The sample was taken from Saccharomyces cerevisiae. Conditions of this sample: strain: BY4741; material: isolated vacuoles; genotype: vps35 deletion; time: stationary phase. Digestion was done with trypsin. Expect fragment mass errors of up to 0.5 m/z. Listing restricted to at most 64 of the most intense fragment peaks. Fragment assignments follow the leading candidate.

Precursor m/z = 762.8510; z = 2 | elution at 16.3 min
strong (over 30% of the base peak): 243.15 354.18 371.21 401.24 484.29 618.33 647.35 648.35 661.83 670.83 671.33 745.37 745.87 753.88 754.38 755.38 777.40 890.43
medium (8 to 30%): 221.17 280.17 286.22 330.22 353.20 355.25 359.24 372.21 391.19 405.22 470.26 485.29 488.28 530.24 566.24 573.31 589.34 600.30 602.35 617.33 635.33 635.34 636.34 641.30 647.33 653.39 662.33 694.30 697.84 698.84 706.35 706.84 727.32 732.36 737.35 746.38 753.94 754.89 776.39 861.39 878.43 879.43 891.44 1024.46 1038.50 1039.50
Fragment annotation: 753.88 = precursor-H2O 2+, 670.83 = y11 2+, 371.21 = y3, 890.43 = y7, 401.24 = b4, 647.35 = y5, 484.29 = y4, 243.15 = y2, 354.18 = y3-NH3, 706.35 = y12 2+, 891.44 = y7 iso1, 776.39 = y6, 635.34 = b6, 353.20 = y3-H2O, 372.21 = y3 iso1, 617.33 = b6-H2O, 470.26 = b5-H2O, 878.43 = b8, 1024.46 = b9-NH3, 732.36 = b7-NH3, 286.22 = b3, 861.39 = b8-NH3, 488.28 = b5, 355.25 = y3-NH3 iso1
Peptide: LATDSFNEYIQSH (very high, 99%)
Mods: none
Elemental formula: C67H97N17O24
Matched intensity: 46%
Bond coverage: 11 of 12
Protein: Protein disulfide-isomerase (PDI1, P17967)
Protein positions: 37-49
Taxon: Saccharomyces cerevisiae
Precursor neutral mass: 1523.687 Da
Specificity: one end was not made by the enzyme